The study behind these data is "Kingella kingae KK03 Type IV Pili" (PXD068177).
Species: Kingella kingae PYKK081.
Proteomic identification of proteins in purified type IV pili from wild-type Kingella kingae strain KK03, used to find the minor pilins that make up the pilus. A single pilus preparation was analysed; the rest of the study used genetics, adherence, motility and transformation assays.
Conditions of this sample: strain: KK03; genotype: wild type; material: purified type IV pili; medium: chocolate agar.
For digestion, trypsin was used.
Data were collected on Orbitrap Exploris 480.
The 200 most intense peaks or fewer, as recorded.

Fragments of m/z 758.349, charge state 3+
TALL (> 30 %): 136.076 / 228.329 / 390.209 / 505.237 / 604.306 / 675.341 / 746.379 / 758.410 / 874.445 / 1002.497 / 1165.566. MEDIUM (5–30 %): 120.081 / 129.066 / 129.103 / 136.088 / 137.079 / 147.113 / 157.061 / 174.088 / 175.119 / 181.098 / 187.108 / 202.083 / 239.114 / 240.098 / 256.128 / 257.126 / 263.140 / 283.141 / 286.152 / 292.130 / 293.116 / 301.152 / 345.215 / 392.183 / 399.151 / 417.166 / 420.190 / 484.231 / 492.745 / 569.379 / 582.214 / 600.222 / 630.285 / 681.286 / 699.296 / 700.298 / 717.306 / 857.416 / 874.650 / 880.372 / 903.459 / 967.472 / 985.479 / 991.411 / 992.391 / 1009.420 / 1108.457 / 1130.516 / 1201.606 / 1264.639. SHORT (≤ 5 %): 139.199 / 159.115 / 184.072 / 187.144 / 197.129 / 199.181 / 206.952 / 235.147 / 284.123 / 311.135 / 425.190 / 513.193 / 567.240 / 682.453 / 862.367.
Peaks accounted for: {"175.12": "y1", "390.21": "y3", "505.24": "y4", "604.31": "y5", "675.34": "y6", "746.38": "y7", "874.45": "y8", "1002.50": "y9", "1165.57": "y10", "1264.64": "y11", "202.08": "b2", "301.15": "b3", "717.31": "b7", "880.37": "b8", "1009.42": "b9", "286.15": "y2-NH3", "857.42": "y8-NH3", "985.48": "y9-NH3", "492.75": "y9-H2O^2", "184.07": "b2-H2O", "283.14": "b3-H2O", "284.12": "b3-NH3", "399.15": "b4-NH3", "513.19": "b5-H2O", "600.22": "b6-H2O", "699.30": "b7-H2O", "862.37": "b8-H2O", "991.41": "b9-H2O", "992.39": "b9-NH3", "174.09": "a2", "159.12": "internal SV-CO", "187.11": "internal SV", "257.13": "internal QQ", "263.14": "internal VY", "292.13": "internal YQ", "293.12": "internal YE", "392.18": "internal VYE", "417.17": "internal SVDD", "420.19": "internal YQQ", "136.08": "imm(Y)", "137.08": "imm(Y)+i"}
Putative peptide: NSVDDSVYEVYQQAAVDSQR - 99%
Modified residues: none | Chemical formula: C95H145N27O38 | Share of listed intensity explained: 71% | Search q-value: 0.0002 | Taxon: Kingella kingae | Order not shown by the fragments: N1-S2, D4-V7, S18-Q19